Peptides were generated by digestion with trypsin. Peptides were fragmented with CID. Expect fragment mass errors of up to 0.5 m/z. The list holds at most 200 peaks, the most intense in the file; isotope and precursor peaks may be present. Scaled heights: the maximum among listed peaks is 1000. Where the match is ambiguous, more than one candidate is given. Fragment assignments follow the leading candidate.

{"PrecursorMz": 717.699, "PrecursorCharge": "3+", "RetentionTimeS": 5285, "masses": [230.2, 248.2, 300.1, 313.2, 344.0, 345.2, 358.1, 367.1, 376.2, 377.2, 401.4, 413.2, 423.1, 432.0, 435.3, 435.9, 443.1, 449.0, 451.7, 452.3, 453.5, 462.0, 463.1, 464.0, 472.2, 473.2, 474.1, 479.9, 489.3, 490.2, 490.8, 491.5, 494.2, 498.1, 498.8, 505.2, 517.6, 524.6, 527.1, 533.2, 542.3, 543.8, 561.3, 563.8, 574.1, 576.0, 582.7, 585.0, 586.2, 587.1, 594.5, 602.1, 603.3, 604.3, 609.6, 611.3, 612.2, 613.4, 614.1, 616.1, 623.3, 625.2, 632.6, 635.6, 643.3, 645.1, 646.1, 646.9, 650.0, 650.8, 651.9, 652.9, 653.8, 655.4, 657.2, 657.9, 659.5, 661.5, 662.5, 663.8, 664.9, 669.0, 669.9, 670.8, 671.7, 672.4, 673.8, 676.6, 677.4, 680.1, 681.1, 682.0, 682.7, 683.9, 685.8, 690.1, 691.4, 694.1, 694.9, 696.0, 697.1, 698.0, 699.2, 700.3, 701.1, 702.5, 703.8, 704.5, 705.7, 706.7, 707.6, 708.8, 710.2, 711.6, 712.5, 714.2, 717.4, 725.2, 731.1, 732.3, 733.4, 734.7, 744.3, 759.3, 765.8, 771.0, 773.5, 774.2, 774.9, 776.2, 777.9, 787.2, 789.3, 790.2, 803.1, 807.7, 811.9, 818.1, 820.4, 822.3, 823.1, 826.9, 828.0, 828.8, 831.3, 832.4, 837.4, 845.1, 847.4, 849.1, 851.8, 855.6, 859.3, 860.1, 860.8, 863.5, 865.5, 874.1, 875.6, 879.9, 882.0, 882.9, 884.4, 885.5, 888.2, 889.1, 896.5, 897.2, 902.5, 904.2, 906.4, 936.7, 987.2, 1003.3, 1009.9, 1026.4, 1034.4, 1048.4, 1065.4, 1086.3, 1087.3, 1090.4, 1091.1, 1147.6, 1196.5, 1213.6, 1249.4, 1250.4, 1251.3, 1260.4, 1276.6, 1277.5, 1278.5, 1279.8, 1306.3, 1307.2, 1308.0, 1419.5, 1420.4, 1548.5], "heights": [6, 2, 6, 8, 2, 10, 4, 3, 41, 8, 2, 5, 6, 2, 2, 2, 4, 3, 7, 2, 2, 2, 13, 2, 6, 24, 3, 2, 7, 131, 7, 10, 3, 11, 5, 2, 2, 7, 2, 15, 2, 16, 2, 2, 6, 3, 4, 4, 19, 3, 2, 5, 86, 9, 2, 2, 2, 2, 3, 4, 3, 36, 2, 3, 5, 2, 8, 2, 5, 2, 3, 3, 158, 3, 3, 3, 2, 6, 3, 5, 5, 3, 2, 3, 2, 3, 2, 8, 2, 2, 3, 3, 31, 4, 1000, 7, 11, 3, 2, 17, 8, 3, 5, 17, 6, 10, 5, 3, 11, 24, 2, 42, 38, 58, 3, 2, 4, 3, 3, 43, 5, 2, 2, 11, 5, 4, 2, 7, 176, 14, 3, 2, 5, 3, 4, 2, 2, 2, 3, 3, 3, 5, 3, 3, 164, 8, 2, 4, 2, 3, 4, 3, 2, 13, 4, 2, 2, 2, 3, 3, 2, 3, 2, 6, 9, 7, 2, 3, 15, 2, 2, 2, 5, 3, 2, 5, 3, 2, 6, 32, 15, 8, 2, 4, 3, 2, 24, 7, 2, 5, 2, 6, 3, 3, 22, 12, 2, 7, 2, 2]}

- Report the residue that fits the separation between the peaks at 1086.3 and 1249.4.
  The distance between the peaks is 163.1, which fits the residue mass of tyrosine (Y), 163.1.

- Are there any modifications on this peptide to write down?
  Yes, the following: a TMT 6/10/11-plex tag on the N-terminus, carbamidomethylation on C6 and a TMT 6/10/11-plex tag on K14.

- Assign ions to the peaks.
  376.2 -> y1 +K[TMT6plex] | 490.2 -> y2 +N | 603.3 -> y3 +L | 732.3 -> y4 +E | 1086.3 -> b7 | 1249.4 -> b8 +Y | 625.2 -> b8²⁺ | 1306.3 -> b9 +G | 710.2 -> b10²⁺ +L | 774.9 -> b11²⁺ +E | 831.3 -> b12²⁺ +L | 473.2 -> y2-NH3 | 653.8 -> b9²⁺ or y9-H2O²⁺ | 377.2 -> y1 M+1 | 474.1 -> y2-NH3 M+1 | 604.3 -> y3 M+1 | 733.4 -> y4 M+1 | 1087.3 -> b7 M+1 | 1250.4 -> b8 M+1 | 1307.2 -> b9 M+1

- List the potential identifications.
  [TMT6plex]-YDGFDC[Carbamidomethyl]VYGLELNK[TMT6plex]
Estimated probability: 0.99

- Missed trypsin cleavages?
  No missed sites.

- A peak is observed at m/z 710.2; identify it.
  Peak at m/z 710.2, assigned b10²⁺: the first 10 residues (YDGFDCVYGL), charge 2+.

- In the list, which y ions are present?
  y1, y2, y3 and y4.

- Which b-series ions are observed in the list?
  b7, b8, b9, b10, b11 and b12.